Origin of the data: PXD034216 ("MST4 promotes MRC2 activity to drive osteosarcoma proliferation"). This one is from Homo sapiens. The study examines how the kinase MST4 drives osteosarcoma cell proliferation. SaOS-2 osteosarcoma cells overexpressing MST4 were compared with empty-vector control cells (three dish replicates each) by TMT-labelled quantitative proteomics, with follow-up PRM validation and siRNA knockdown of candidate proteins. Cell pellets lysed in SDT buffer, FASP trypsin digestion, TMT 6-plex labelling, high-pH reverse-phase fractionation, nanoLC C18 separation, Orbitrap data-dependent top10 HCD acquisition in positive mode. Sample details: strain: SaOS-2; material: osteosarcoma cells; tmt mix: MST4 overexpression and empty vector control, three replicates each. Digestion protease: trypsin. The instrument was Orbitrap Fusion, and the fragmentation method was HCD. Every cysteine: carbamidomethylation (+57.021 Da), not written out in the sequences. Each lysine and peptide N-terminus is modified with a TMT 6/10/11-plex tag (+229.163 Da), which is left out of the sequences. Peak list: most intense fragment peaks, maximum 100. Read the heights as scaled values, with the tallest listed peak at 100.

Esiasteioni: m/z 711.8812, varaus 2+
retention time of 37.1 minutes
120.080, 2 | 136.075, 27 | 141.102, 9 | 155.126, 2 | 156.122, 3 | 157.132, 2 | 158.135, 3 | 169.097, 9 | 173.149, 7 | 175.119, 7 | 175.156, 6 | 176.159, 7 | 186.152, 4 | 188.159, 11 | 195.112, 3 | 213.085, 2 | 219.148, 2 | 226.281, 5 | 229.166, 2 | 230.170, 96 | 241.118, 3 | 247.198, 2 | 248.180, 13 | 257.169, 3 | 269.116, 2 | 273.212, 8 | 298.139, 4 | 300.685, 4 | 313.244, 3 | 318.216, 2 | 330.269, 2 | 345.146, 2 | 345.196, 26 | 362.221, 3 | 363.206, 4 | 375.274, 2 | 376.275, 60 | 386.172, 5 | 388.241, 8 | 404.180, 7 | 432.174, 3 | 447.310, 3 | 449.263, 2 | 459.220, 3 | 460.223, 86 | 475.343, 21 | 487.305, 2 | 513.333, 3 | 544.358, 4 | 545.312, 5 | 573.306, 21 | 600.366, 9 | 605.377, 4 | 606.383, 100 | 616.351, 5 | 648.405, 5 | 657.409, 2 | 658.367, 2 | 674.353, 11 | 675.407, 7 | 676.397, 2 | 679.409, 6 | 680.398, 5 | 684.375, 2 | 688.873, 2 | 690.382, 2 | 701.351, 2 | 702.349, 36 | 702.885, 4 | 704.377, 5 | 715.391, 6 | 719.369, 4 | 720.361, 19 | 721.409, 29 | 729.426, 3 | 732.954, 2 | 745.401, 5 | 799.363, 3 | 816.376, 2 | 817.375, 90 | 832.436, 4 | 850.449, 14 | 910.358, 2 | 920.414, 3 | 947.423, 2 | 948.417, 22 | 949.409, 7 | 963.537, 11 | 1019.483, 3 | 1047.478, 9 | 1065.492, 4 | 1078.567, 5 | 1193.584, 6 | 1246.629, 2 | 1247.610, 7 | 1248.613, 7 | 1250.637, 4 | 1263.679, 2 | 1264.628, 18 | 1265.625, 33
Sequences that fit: {"DDIEN(deam)MVK": "99%"}
Modifications: deamidation on N5; Chemical formula: C55[13C]8H105N11[15N]2O21S; Theoretical neutral mass: 1421.7478 Da; Mass error: +0.0 ppm; Share of listed intensity explained: 61%; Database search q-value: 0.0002; From protein: Stress-70 protein, mitochondrial (HSPA9, P38646)
Interpreted peaks: 230.170 -> cleaved tag, 345.196 -> b1, 376.275 -> y1, 460.223 -> b2, 475.343 -> y2, 545.312 -> a3, 573.306 -> b3, 606.383 -> y3, 674.353 -> a4, 702.349 -> b4, 704.377 -> y4-NH3, 721.409 -> y4, 799.363 -> b5-H2O, 817.375 -> b5, 832.436 -> y5-H2O, 850.449 -> y5, 948.417 -> b6, 963.537 -> y6, 1019.483 -> a7, 1047.478 -> b7, 1078.567 -> y7